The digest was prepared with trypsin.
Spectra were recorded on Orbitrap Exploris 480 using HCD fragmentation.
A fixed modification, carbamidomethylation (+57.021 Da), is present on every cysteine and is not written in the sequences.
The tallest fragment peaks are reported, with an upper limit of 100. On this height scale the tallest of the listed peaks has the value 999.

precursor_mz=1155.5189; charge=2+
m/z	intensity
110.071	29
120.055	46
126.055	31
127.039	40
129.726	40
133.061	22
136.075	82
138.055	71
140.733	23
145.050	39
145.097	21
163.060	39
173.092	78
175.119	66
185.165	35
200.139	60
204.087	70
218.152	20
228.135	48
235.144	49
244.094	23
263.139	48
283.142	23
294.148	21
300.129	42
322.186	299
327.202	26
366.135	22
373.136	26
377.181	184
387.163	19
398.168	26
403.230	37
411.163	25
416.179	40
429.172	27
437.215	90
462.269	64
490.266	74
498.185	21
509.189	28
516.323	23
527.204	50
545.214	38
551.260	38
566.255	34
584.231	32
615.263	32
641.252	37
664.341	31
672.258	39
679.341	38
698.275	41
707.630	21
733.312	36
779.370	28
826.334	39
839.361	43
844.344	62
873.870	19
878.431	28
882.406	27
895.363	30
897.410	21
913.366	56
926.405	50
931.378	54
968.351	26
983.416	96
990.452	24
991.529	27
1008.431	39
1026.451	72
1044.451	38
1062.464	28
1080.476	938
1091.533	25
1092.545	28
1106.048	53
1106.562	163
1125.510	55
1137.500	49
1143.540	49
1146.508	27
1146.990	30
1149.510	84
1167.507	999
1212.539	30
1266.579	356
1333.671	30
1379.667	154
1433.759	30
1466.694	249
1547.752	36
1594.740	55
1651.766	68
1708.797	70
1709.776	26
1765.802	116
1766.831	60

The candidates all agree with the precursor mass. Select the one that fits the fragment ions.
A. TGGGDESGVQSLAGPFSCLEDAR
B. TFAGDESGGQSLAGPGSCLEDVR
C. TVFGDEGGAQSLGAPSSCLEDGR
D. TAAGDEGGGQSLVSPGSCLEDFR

D, TAAGDEGGGQSLVSPGSCLEDFR.

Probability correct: 99%
Labelled peaks: 175.119 -> y1 | 322.186 -> y2 | 437.215 -> y3 | 566.255 -> y4 | 679.341 -> y5 | 839.361 -> y6 | 926.405 -> y7 | 983.416 -> y8 | 1080.476 -> y9 | 1167.507 -> y10 | 1266.579 -> y11 | 1379.667 -> y12 | 1466.694 -> y13 | 1594.740 -> y14 | 1651.766 -> y15 | 1708.797 -> y16 | 1765.802 -> y17 | 173.092 -> b2 | 416.179 -> b5 | 545.214 -> b6 | 844.344 -> b10 | 931.378 -> b11 | 1044.451 -> b12 | 1143.540 -> b13 | 1062.464 -> y9-H2O | 1149.510 -> y10-H2O | 283.142 -> b4-H2O | 398.168 -> b5-H2O | 527.204 -> b6-H2O | 584.231 -> b7-H2O | 641.252 -> b8-H2O | 698.275 -> b9-H2O | 826.334 -> b10-H2O | 913.366 -> b11-H2O | 1026.451 -> b12-H2O | 1125.510 -> b13-H2O | 1212.539 -> b14-H2O | 145.097 -> a2 | 1146.508 -> parent-H2O 2+ | 1146.990 -> parent-NH3 2+ | 244.094 -> int(AGD) | 300.129 -> int(GGGQ) | 373.136 -> int(AGDE)